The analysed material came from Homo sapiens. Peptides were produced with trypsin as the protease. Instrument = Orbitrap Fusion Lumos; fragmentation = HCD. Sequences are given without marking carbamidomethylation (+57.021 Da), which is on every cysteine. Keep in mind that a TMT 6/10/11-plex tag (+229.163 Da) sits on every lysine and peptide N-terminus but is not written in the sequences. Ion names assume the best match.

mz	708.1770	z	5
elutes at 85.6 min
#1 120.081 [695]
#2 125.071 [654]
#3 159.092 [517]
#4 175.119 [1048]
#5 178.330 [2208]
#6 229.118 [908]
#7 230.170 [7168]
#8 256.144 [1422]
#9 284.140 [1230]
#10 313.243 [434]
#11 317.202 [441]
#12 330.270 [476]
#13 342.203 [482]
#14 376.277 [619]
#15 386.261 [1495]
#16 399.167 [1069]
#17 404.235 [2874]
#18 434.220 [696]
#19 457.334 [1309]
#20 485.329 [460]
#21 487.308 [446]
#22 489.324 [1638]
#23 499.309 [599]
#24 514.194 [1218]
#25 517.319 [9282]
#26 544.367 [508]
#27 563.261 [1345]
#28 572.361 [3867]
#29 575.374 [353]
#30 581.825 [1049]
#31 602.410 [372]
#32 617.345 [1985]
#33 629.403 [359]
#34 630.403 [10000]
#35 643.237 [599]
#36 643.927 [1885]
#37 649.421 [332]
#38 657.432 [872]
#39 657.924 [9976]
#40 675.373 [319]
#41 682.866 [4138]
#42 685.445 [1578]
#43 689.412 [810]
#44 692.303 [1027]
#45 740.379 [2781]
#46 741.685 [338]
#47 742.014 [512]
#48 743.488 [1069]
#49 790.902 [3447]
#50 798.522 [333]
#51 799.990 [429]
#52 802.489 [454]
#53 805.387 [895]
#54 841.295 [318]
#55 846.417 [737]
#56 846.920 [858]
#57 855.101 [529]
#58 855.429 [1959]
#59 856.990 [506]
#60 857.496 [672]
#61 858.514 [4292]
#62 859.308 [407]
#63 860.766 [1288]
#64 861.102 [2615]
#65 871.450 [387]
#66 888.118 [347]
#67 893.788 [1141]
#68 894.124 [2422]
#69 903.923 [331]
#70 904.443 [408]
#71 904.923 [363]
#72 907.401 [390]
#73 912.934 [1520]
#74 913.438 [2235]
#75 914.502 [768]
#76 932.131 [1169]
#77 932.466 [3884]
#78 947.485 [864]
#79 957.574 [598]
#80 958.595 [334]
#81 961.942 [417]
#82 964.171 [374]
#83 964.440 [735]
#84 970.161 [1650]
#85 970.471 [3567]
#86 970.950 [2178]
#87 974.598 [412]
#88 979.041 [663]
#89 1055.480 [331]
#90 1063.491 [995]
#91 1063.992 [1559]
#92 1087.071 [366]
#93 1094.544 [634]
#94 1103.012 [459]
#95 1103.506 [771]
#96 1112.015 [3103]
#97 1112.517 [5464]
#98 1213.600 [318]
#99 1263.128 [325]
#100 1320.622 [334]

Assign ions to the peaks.
159.092 = immonium W | 175.119 = y1 | 229.118 = int LD | 230.170 = intact tag | 256.144 = int PW-28 | 284.140 = int PW | 317.202 = b1 | 342.203 = int LLD | 399.167 = int PWD | 404.235 = b2 | 434.220 = y3 | 457.334 = int VK | 489.324 = a3 | 499.309 = b3-18 | 514.194 = int PWDD | 517.319 = b3 | 563.261 = y4 | 572.361 = int DVK | 581.825 = y7^2 | 602.410 = a4 | 617.345 = y8^2 | 630.403 = b4 | 643.237 = int PWDDE | 657.924 = b8^2 | 675.373 = int DMAK | 682.866 = y9^2 | 685.445 = int LDVK | 692.303 = y5 | 740.379 = y10^2 | 741.685 = y16^3 | 742.014 = y16^3 13C | 743.488 = b5 | 790.902 = y11^2 | 805.387 = y6 | 846.417 = y12-18^2 | 846.920 = y12-18^2 13C | 855.429 = y12^2 | 858.514 = b6 | 860.766 = y17^3 | 861.102 = y17^3 13C | 893.788 = y18^3 | 894.124 = y18^3 13C | 912.934 = y13^2 | 913.438 = y13^2 13C | 932.131 = y19^3 | 957.574 = b7 | 961.942 = y14-17^2 | 979.041 = b13^2 | 1063.491 = y15^2 | 1063.992 = y15^2 13C | 1087.071 = b15^2 | 1103.012 = y16-18^2 | 1103.506 = y16-17^2 | 1112.015 = y16^2 | 1112.517 = y16^2 13C

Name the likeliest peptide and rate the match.
1. SSILLDVKPWDDETDMAKLEECVR - 0.99

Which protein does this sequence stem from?
Elongation factor 1-beta (EEF1B2, P24534), residues 140 to 163.

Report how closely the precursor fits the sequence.
Theoretical m/z 708.1775; mass error -0.7 ppm.

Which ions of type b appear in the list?
b1, b2, b3, b4, b5, b6, b7, b8, b13 and b15.